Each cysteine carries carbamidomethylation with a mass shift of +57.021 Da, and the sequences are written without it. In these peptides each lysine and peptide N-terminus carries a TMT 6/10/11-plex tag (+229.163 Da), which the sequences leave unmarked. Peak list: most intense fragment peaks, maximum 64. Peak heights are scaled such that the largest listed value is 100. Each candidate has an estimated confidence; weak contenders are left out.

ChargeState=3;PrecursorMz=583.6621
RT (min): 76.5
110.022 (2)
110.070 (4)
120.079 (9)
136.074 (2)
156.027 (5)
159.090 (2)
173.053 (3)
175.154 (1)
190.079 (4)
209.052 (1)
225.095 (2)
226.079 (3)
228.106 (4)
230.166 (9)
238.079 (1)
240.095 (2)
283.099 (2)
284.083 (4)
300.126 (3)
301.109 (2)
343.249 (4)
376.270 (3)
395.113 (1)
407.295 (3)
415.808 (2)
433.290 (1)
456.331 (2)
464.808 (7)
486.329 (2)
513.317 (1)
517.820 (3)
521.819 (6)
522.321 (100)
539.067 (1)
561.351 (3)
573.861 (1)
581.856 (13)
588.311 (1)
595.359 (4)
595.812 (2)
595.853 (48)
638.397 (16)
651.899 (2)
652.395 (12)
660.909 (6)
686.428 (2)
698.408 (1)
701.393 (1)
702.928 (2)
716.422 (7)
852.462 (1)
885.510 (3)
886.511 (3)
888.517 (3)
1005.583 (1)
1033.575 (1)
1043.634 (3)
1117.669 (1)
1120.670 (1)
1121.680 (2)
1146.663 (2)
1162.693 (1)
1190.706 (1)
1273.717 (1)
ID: LIKDDFLQQNG [almost certain]
Molecular formula: C73[13C]8H131N17[15N]2O23; Error: -13.1 ppm; Explained intensity: 63%; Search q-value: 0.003; Order taken from the database: N10-G11
Peak labels: 190.079 is y2, 343.249 is b1, 456.331 is b2, 407.295 is b3^2, 464.808 is b4^2, 1043.634 is b5, 522.321 is b5^2, 1190.706 is b6, 595.853 is b6^2, 652.395 is b7^2, 716.422 is b8^2, 173.053 is y2-17, 300.126 is y3-18, 301.109 is y3-17, 513.317 is b5-18^2, 588.311 is KDD internal, 701.393 is IKDD internal, 120.079 is imm F, 230.166 is cleaved tag

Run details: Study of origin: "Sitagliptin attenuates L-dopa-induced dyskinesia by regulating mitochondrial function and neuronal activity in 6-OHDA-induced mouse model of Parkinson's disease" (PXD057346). Biological source: Mus musculus. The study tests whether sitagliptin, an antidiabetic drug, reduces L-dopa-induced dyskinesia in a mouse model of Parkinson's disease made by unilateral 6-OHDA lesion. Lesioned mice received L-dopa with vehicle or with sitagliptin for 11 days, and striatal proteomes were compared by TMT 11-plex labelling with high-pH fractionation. Proteins were subjected to digestion with trypsin. Instrument used: Orbitrap Exploris 240. Fragmentation used: HCD.